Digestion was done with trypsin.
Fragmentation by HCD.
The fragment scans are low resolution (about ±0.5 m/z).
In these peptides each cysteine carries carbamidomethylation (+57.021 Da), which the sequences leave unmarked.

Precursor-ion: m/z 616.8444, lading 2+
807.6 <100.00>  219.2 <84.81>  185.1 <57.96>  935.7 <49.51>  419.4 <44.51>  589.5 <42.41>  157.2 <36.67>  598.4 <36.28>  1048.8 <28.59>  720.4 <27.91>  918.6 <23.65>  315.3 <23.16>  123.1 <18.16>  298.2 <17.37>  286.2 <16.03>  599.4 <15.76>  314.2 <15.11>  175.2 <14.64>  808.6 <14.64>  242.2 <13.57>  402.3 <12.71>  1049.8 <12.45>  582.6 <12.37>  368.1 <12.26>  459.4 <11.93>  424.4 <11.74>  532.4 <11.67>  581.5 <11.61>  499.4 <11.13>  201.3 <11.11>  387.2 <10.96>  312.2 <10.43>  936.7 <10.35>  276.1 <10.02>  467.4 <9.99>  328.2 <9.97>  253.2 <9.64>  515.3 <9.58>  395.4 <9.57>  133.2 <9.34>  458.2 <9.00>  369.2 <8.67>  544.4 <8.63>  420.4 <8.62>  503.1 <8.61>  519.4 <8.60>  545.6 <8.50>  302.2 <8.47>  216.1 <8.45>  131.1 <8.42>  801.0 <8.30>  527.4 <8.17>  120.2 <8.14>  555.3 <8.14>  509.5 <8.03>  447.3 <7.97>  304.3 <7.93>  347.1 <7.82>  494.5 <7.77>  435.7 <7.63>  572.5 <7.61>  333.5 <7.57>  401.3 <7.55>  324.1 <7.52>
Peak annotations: {"y(1)": 175.2, "y(3)": 419.4, "y(4)": 532.4, "y(5)": 589.5, "y(6)": 720.4, "y(7)": 807.6, "y(8)": 935.7, "y(9)": 1048.8, "y(10)^2": 581.5, "b(2)": 185.1, "b(3)": 298.2, "y(2)-H2O": 304.3, "y(3)-H2O": 401.3, "y(3)-NH3": 402.3, "y(8)-NH3": 918.6, "a(2) or y(1)-H2O": 157.2, "immonium F": 120.2, "y(3) M+1": 420.4, "y(7) M+1": 808.6, "y(8) M+1": 936.7, "y(9) M+1": 1049.8}
Top candidate: ALLQSMGLPFR, probability 0.99
PTMs: none
Chemical formula: C56H93N15O14S
Error: -0.4 ppm
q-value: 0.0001
Source protein: Large ribosomal subunit protein uL5 (rplE, Q9RXJ0)
Protein positions: 168-178
Protein's organism: Deinococcus radiodurans
Neutral mass: 1231.674 Da
Stretches of unproven order: P9-F10